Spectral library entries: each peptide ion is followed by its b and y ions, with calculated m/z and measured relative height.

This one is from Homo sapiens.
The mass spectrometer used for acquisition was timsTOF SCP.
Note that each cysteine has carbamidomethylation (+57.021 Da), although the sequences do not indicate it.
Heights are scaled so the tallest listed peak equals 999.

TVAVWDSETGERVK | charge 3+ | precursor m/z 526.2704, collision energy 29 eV
272.160; 552 b3
345.201; 752 y6(2+)
371.229; 561 b4
402.282; 590 y3
453.238; 538 y8(2+)
588.346; 457 y5
603.791; 999 y10(2+)
653.325; 647 y11(2+)
672.335; 323 b6
688.844; 595 y12(2+)
689.394; 333 y6
759.367; 352 b7
818.437; 152 y7
905.469; 457 y8
1020.496; 400 y9
1206.575; 209 y10

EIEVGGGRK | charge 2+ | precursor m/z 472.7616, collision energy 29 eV
243.134; 366 b2
303.214; 200 y2
372.177; 375 b3
417.257; 363 y4
471.245; 100 b4
474.278; 999 y5
573.347; 760 y6
702.389; 993 y7
798.410; 166 b8

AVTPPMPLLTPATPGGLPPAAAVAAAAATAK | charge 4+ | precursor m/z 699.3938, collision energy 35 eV
272.160; 322 b3
319.198; 519 y3
390.235; 408 y4
461.272; 351 y5
466.266; 562 b5
532.309; 999 y6
590.838; 605 y14(2+)
597.307; 202 b6
603.346; 538 y7
674.383; 624 y8
752.928; 500 y18(2+)
773.452; 461 y9
803.452; 288 y19(2+)
807.443; 274 b8
844.489; 384 y10
887.497; 591 y21(2+)
915.526; 135 y11
920.527; 202 b9
994.562; 380 y23(2+)
1021.575; 307 b10
1180.668; 43 y14

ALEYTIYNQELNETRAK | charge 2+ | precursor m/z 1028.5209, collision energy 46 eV
314.171; 999 b3
475.299; 171 y4
691.366; 390 b6
831.468; 723 y7
854.429; 398 b7
1088.569; 471 y9

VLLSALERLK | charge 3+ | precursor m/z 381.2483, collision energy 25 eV
545.341; 906 y4
658.425; 505 y5
729.462; 598 y6
816.494; 999 y7
929.578; 773 y8

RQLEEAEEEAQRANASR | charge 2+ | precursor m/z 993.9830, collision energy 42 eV
262.151; 999 y2
518.268; 369 y5
527.294; 522 b4
856.416; 395 b7
985.458; 528 b8

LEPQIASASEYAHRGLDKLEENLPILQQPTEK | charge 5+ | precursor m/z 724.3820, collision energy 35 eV
276.155; 515 y2
377.203; 268 y3
422.232; 999 y7(2+)
474.256; 485 y4
527.301; 164 y9(2+)
581.329; 805 b5
602.314; 649 y5
652.366; 350 b6
699.338; 522 b13(2+)
730.373; 768 y6
826.449; 253 y14(2+)
843.457; 544 y7
890.496; 805 y15(2+)
956.541; 388 y8
1026.510; 67 b10
1053.594; 537 y9
1226.609; 373 b22(2+)

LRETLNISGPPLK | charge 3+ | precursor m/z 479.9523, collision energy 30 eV
270.192; 401 b2
299.682; 242 y6(2+)
357.250; 213 y3
364.208; 257 b6(2+)
399.235; 228 b3
420.751; 27 b7(2+)
454.302; 384 y4
500.283; 485 b4
511.324; 585 y5
598.356; 999 y6
613.367; 343 b5
662.883; 215 y12(2+)
711.440; 411 y7
727.410; 536 b6
825.483; 154 y8
840.494; 260 b7

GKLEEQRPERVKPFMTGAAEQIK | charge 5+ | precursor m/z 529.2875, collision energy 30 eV
260.197; 194 y2
299.208; 529 b3
388.255; 567 y3
421.230; 567 b7(2+)
517.298; 297 y4
557.293; 270 b5
588.335; 999 y5
612.328; 340 b10(2+)
659.372; 664 y6
661.862; 610 b11(2+)
710.387; 454 y13(2+)
716.394; 513 y7
725.910; 561 b12(2+)
817.441; 454 y8
841.453; 389 b7
847.970; 459 b14(2+)
913.491; 265 b15(2+)

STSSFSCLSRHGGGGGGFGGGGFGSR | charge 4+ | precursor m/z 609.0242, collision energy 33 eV
233.624; 441 y4(2+)
290.646; 679 y6(2+)
319.156; 316 y7(2+)
319.172; 949 y3
466.241; 429 y4
523.262; 341 y5
580.284; 279 y6
597.251; 221 b6
637.305; 391 y7
654.294; 512 b12(2+)
694.327; 999 y8
711.315; 400 b14(2+)
768.336; 308 b16(2+)
782.362; 420 y18(2+)
796.847; 491 b17(2+)
870.366; 362 b8
870.381; 216 b18(2+)
898.417; 270 y10
898.892; 570 b19(2+)
918.919; 524 y20(2+)
962.435; 325 y21(2+)

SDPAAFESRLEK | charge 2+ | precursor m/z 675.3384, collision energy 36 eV
276.155; 506 y2
300.119; 572 b3
371.156; 473 b4
389.239; 408 y3
442.193; 999 b5
589.262; 579 b6
632.373; 467 y5
761.415; 460 y6
805.336; 513 b8
908.484; 762 y7
979.521; 592 y8
1050.558; 427 y9

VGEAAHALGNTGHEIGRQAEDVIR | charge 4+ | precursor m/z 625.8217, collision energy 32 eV
357.177; 765 b4
428.214; 710 b5
502.298; 546 y4
565.273; 250 b6
608.297; 859 b13(2+)
636.310; 780 b7
643.347; 968 y11(2+)
711.876; 741 y12(2+)
806.416; 351 b9
876.443; 468 y16(2+)
968.503; 999 y18(2+)
1043.559; 570 y9
1078.528; 859 b12

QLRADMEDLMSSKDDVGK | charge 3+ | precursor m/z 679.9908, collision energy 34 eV
303.203; 289 y3
358.181; 292 b6(2+)
374.695; 363 y7(2+)
418.211; 446 y8(2+)
418.230; 197 y4
422.703; 289 b7(2+)
480.216; 424 b8(2+)
483.732; 409 y9(2+)
533.257; 175 y5
536.758; 295 b9(2+)
540.274; 999 y10(2+)
584.315; 227 b5
597.787; 58 y11(2+)
661.352; 283 y6
662.308; 286 y12(2+)
715.356; 307 b6
748.384; 270 y7
810.871; 323 b14(2+)
835.416; 197 y8
844.398; 71 b7
868.385; 642 b15(2+)
917.919; 295 b16(2+)
959.425; 403 b8
966.456; 246 y9
1072.509; 194 b9
1194.567; 347 y11

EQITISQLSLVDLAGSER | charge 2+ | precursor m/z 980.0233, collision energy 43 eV
448.215; 571 y4
472.240; 883 b4
632.336; 999 y6
672.356; 589 b6
846.432; 508 y8
913.499; 526 b8
959.516; 446 y9